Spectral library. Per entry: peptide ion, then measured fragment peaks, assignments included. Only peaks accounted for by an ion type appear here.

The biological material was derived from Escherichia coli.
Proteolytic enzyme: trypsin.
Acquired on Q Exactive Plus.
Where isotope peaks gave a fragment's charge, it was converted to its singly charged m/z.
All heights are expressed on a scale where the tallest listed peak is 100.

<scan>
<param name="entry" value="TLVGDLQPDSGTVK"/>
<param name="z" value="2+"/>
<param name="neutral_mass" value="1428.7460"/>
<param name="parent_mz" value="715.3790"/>
<mz_values>129.102 187.144 215.139 242.150 272.123 314.206 414.197 491.281 608.313 685.352 703.362 814.383 831.420 944.498 1059.526 1116.551 1215.614</mz_values>
<intensity_values>8 85 74 3 7 3 3 9 5 3 100 5 8 6 4 73 31</intensity_values>
<annotation>"y1-H2O" "a2" "b2" "int. LQ" "int. VGD" "b3" "int. GDLQ" "y5" "y12++" "y7-H2O" "y7" "y8-NH3" "y8" "y9" "y10" "y11" "y12"</annotation>
</scan>
Estimated probability: 99%

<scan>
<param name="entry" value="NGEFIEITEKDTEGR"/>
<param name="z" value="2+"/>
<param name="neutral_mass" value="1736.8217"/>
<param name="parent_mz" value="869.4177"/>
<mz_values>120.081 172.072 301.115 431.153 448.180 462.228 561.270 577.257 935.435 1048.512 1177.577 1290.641 1737.829</mz_values>
<intensity_values>2 3 7 1 6 2 1 3 10 3 10 5 100</intensity_values>
<annotation>"immonium F" "b2" "b3" "b4-NH3" "b4" "y4" "b5" "y5" "y8" "y9" "y10" "y11" "precursor"</annotation>
</scan>
Estimated probability: 99%